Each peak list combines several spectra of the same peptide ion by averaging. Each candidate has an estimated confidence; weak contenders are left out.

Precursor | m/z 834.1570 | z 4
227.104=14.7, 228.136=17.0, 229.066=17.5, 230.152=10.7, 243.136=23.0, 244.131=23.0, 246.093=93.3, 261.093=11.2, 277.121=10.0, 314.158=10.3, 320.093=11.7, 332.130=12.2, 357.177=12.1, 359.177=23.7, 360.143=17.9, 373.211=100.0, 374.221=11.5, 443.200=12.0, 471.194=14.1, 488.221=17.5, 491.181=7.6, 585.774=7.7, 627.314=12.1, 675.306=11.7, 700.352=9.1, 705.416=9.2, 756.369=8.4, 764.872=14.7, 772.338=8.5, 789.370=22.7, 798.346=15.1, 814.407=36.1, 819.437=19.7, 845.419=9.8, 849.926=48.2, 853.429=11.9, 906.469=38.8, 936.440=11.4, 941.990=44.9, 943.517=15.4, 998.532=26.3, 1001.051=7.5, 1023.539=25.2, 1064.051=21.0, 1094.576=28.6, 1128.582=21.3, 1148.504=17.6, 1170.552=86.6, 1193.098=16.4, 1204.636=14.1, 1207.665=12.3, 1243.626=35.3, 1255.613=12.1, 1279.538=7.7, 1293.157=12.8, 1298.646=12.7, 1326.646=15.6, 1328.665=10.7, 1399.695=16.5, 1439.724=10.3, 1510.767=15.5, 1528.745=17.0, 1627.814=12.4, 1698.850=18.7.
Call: MNLEMAVTEEMLAIAVETKPHFCC(cam)LVPEK
Confidence: probable
Modified residues: carbamidomethylation on C24
Formula: C145H237N35O44S5
Theoretical neutral mass: 3332.5987 Da
Explained intensity: 32%
Source protein: Pyridoxine 5'-phosphate synthase (pdxJ, P0A794)
Residues: 69-97
Species: Escherichia coli
Stretches of unproven order: M1-N2, M5-V7, T8-E10, L12-F22, C23-V26, P27-K29
Fragment ions:
227.104=14.7 "n/a", 228.136=17.0 "n/a", 229.066=17.5 "b(2)-NH3+", 230.152=10.7 "n/a", 243.136=23.0 "n/a", 244.131=23.0 "n/a", 246.093=93.3 "b(2)+", 261.093=11.2 "n/a", 277.121=10.0 "n/a", 314.158=10.3 "n/a", 320.093=11.7 "n/a", 332.130=12.2 "internal-EMA", 357.177=12.1 "internal-NLE", 359.177=23.7 "b(3)+", 360.143=17.9 "internal-TEE", 373.211=100.0 "y(3)+", 374.221=11.5 "y(3)+ iso1", 443.200=12.0 "n/a", 471.194=14.1 "b(4)-NH3+", 488.221=17.5 "b(4)+", 491.181=7.6 "internal-TEEM", 585.774=7.7 "n/a", 627.314=12.1 "n/a", 675.306=11.7 "n/a", 700.352=9.1 "n/a", 705.416=9.2 "n/a", 756.369=8.4 "n/a", 764.872=14.7 "n/a", 772.338=8.5 "b(7)-NH3+", 789.370=22.7 "b(7)+", 798.346=15.1 "n/a", 814.407=36.1 "n/a", 819.437=19.7 "n/a", 845.419=9.8 "n/a", 849.926=48.2 "n/a", 853.429=11.9 "n/a", 906.469=38.8 "n/a", 936.440=11.4 "n/a", 941.990=44.9 "n/a", 943.517=15.4 "n/a", 998.532=26.3 "n/a", 1001.051=7.5 "n/a", 1023.539=25.2 "n/a", 1064.051=21.0 "n/a", 1094.576=28.6 "n/a", 1128.582=21.3 "n/a", 1148.504=17.6 "b(10)+", 1170.552=86.6 "n/a", 1193.098=16.4 "n/a", 1204.636=14.1 "n/a", 1207.665=12.3 "n/a", 1243.626=35.3 "b(22)++", 1255.613=12.1 "n/a", 1279.538=7.7 "b(11)+", 1293.157=12.8 "n/a", 1298.646=12.7 "n/a", 1326.646=15.6 "n/a", 1328.665=10.7 "n/a", 1399.695=16.5 "n/a", 1439.724=10.3 "n/a", 1510.767=15.5 "n/a", 1528.745=17.0 "n/a", 1627.814=12.4 "n/a", 1698.850=18.7 "n/a".

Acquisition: Sample origin: Escherichia coli. Precursors were fragmented using HCD.